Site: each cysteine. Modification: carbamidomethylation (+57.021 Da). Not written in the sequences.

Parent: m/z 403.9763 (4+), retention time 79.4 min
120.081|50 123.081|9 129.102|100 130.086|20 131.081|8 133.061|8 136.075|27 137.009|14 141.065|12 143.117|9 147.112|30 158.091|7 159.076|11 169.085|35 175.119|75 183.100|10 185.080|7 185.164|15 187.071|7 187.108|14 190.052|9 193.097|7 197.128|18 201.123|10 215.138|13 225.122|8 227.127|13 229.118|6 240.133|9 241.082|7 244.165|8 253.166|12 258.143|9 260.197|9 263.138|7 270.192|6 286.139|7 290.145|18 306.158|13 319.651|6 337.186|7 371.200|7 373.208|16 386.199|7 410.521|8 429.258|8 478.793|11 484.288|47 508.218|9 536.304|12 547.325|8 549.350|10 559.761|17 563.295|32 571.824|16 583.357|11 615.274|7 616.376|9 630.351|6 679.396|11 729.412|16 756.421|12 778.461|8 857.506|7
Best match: EELVADVKVEKPEK 99%
Molecular formula: C71H121N17O25; Share of listed intensity explained: 28%; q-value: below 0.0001; Neutral mass: 1611.876 Da; Residues the ladder does not order: E1-V4, E10-K11, P12-E13
Peaks accounted for: 129.102 -> y1-H2O; 147.112 -> y1; 130.086 -> y1-NH3; 729.412 -> y6; 571.824 -> y10 2+; 373.208 -> y3; 187.108 -> y3 2+; 536.304 -> y9 2+; 478.793 -> y8 2+; 258.143 -> y2-H2O; 429.258 -> y7 2+; 857.506 -> y7; 241.082 -> b2-H2O; 630.351 -> y5

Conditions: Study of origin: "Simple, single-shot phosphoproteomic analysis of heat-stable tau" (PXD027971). Species in the dataset: Macaca mulatta and Rattus norvegicus. Experimental condition: material: dorsolateral prefrontal cortex; time: 28.6 years of age; age group: aged; extract: heat-stable fraction, total lysate (unenriched). The digestion used trypsin. Note that the instrument was Q Exactive.